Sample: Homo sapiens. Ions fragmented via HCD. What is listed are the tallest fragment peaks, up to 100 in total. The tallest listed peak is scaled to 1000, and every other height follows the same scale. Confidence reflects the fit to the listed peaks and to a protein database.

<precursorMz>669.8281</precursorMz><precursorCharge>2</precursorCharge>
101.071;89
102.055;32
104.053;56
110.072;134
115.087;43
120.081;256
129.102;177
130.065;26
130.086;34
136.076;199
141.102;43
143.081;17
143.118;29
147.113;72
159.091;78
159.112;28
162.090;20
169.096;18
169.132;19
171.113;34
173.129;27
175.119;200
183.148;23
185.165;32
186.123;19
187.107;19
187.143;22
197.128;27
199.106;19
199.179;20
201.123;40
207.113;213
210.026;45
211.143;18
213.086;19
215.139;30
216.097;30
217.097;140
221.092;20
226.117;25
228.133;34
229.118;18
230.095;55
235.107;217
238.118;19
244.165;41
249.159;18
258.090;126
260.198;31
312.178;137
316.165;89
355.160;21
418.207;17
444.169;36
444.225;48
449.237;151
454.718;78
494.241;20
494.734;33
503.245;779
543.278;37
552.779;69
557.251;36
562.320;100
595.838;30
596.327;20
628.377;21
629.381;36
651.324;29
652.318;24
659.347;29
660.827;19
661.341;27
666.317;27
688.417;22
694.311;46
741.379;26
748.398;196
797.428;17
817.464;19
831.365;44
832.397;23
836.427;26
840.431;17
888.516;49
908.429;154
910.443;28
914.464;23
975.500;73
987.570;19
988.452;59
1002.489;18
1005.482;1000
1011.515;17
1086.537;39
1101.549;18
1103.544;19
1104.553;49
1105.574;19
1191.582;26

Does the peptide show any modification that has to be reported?
Yes, it is modified: carbamidomethylation on C5.

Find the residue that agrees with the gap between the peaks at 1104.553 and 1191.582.
For a gap of 87.029, the match is serine (S), with residue mass 87.032.

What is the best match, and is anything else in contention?
  FSVPC(+57.02)WLHHR: very strong, 99%

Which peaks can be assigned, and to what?
175.119 y1, 312.178 y2, 449.237 y3, 562.320 y4, 748.398 y5, 908.429 y6, 454.718 y6 2+, 1005.482 y7, 503.245 y7 2+, 1104.553 y8, 552.779 y8 2+, 1191.582 y9, 235.107 b2, 988.452 y7-NH3, 494.734 y7-NH3 2+, 217.097 b2-H2O, 316.165 b3-H2O, 207.113 a2, 660.827 p-H2O 2+, 159.112 int. SV-CO, 169.096 int. SV-H2O, 169.132 int. VP-CO, 187.107 int. SV, 197.128 int. VP, 230.095 int. PC(+57.02)-CO, 258.090 int. PC(+57.02), 444.169 int. PC(+57.02)W, 557.251 int. PC(+57.02)WL, 694.311 int. PC(+57.02)WLH, 831.365 int. PC(+57.02)WLHH, 110.072 imm(H), 120.081 imm(F), 159.091 imm(W)

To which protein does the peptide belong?
Napsin-A (NAPSA, O96009), residues 112 to 121.

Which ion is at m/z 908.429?
Identity of m/z 908.429: y6 - the last 6 residues (CWLHHR), charge 1+.

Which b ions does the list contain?
b2.